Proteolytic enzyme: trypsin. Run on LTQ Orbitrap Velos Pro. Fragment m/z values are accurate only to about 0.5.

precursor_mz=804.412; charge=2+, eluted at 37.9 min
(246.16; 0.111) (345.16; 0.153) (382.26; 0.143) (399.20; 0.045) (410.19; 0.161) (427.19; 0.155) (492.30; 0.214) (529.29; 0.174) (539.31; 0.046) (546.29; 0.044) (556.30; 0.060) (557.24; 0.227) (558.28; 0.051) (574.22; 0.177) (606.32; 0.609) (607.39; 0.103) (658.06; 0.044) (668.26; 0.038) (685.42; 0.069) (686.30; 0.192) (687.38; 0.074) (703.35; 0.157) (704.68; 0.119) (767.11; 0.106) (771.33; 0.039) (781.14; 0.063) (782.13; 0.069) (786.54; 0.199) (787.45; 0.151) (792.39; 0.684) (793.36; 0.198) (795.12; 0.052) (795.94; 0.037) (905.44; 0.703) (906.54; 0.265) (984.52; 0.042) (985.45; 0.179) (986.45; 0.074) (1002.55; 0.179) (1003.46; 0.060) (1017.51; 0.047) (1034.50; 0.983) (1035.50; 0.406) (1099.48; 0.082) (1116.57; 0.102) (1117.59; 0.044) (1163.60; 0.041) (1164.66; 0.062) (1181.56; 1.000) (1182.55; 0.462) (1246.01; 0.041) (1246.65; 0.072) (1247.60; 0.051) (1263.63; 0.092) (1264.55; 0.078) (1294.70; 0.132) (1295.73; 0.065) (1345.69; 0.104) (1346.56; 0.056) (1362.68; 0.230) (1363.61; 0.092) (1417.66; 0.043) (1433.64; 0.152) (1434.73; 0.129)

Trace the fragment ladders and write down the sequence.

In neutral form, the 2+ precursor at m/z 804.412 has a mass of 1606.809 Da.

y ions, from the C-terminus, starting at water plus a proton (19.018):
y2 246.16: +227.14 = a mass that would fit A + R, or K/Q + V, or L/I + N
y3 345.16: +99.00 = V
y4 492.30: +147.14 = F
y5 606.32: +114.02 = N
y6 792.39: +186.07 = E(+57.02)
y7 905.44: +113.05 = L/I
y8 1034.50: +129.06 = E
y9 1181.56: +147.06 = F
y10 1294.70: +113.14 = L/I
Gap from the last y ion to MH+: 313.12 = an unresolved gap

b ladder as read from the N-terminus, with a proton (1.007) as the base:
b(n) 427.19: +426.18 = an unresolved gap
b(n) 574.22: +147.03 = F
b(n) 703.35: +129.13 = E
b(n) 1002.55: +299.20 = a mass that would fit L/I + W
b(n) 1116.57: +114.02 = N
b(n) 1263.63: +147.06 = F
b(n) 1362.68: +99.05 = V
b(n) 1433.64: +70.96 = A
Whole peptide (MH+, less water) minus the last b ion: 156.17 = R

These singly charged ions give only part of the sequence: <gap 313.12>LFELE[+57.0215]NFVAR. Each L may be isoleucine.

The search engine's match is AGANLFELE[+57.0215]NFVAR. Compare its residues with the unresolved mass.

The gap of 313.12 is AGAN, calculated 313.139.
The whole peptide comes to 1606.810 Da, against 1606.809 measured.

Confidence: strong
Identified fragments:
y2: 246.16
y3: 345.16
y4: 492.30
y5: 606.32
y6: 792.39
y7: 905.44
y8: 1034.50
y9: 1181.56
y10: 1294.70
b5: 427.19
b6: 574.22
b7: 703.35
b9: 1002.55
b10: 1116.57
b11: 1263.63
b12: 1362.68
b13: 1433.64
y8-NH3: 1017.51
y9-H2O: 1163.60
y9-NH3: 1164.66
b5-NH3: 410.19
b6-H2O: 556.30
b6-NH3: 557.24
b7-H2O: 685.42
b7-NH3: 686.30
b9-H2O: 984.52
b9-NH3: 985.45
b10-NH3: 1099.48
b11-NH3: 1246.65
b12-NH3: 1345.69
a5: 399.20
a6: 546.29
b6-NH3 isotope: 558.28
y5 isotope: 607.39
b7-NH3 isotope: 687.38
y6 isotope: 793.36
y7 isotope: 906.54
b9-NH3 isotope: 986.45
b9 isotope: 1003.46
y8 isotope: 1035.50
b10 isotope: 1117.59
y9 isotope: 1182.55
b11-NH3 isotope: 1247.60
b11 isotope: 1264.55
y10 isotope: 1295.73
b12-NH3 isotope: 1346.56
b12 isotope: 1363.61
b13 isotope: 1434.73